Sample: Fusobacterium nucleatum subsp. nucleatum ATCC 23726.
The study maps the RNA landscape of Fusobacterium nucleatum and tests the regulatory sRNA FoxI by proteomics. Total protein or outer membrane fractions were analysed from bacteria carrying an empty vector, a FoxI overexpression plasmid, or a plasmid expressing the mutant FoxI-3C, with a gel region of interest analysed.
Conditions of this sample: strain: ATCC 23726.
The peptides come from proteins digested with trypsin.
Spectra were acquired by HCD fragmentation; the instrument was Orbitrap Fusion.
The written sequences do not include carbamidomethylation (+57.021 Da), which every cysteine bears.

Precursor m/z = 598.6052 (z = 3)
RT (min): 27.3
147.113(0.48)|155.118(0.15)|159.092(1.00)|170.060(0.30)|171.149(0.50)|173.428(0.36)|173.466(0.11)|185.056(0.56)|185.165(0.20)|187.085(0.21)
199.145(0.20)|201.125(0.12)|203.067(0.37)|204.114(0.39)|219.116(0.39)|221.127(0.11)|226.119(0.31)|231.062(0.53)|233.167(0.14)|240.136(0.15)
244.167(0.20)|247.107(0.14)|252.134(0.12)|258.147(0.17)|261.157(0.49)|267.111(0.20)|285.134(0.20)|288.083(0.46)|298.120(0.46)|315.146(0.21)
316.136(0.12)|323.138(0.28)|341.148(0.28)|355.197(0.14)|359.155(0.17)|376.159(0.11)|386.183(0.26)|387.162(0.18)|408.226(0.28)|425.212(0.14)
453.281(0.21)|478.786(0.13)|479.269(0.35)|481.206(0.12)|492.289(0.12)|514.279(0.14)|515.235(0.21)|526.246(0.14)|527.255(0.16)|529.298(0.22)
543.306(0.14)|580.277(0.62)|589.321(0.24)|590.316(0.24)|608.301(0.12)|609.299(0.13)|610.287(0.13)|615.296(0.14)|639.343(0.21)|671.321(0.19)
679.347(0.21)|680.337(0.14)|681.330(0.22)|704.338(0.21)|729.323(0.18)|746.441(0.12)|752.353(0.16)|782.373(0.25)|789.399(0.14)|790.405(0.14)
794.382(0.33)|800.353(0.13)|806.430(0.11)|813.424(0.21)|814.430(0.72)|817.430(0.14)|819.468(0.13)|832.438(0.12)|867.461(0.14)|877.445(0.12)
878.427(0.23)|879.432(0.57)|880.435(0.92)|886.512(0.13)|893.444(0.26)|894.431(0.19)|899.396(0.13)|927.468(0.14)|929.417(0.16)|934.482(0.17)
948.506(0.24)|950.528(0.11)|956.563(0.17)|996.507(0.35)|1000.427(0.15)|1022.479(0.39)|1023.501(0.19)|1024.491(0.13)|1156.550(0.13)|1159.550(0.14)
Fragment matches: 147.113 = y1 | 261.157 = y2 | 408.226 = y3 | 479.269 = y4 | 240.136 = y4^2+ | 608.301 = y5 | 679.347 = y6 | 794.382 = y7 | 893.444 = y8 | 1022.479 = y9 | 1159.550 = y10 | 580.277 = y10^2+ | 704.338 = y12^2+ | 782.373 = y14^2+ | 231.062 = b2 | 288.083 = b3 | 1000.427 = b9 | 203.067 = a2 | 258.147 = int(GVT) | 386.183 = int(TFH) | 481.206 = int(HEVD)
Candidates:
  DN[Deamidated]GVTFHEVDAEAFNK [95%]
Precursor error: +1.9 ppm
Bond coverage: 13 of 15
Residues whose order the peaks leave open: D1-N2, T5-F6